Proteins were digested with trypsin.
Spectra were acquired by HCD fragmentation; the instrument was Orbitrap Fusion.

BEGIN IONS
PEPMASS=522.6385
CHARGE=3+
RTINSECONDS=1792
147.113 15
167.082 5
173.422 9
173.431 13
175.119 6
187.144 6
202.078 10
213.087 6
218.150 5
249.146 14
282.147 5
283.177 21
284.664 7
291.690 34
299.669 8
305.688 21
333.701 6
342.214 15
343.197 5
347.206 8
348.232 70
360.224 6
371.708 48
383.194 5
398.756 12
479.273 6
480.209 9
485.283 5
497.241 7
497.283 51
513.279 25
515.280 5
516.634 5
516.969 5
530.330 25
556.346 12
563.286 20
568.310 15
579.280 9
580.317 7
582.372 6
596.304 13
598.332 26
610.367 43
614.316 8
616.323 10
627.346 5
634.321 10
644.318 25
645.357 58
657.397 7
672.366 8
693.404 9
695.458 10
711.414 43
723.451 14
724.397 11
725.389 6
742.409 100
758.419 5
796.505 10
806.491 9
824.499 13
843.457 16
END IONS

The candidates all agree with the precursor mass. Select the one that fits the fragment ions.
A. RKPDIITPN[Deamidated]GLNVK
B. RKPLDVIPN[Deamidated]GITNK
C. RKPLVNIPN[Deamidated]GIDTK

RKPDIITPN[Deamidated]GLNVK, candidate A.

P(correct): 99%
Fragment assignments: y(1)+ (147.113); internal PD (213.087); b(4)++ (249.146); b(5)++ (305.688); y(3)-H2O+ (342.214); y(3)-NH3+ (343.197); y(3)+ (360.224); y(7)++ (371.708); internal PN[Deamidated]GL (383.194); b(4)-H2O+ (479.273); b(4)+ (497.283); prec-H2O+++ (516.634); prec-H2O+++ M+1 (516.969); y(5)+ (530.330); a(5)+ (582.372); internal PN[Deamidated]GLNV (596.304); b(5)+ (610.367); y(6)+ (645.357); a(6)+ (695.458); b(6)+ (723.451); y(7)-NH3+ (725.389); y(7)+ (742.409); a(7)+ (796.505); b(7)-H2O+ (806.491); b(7)+ (824.499); y(8)+ (843.457)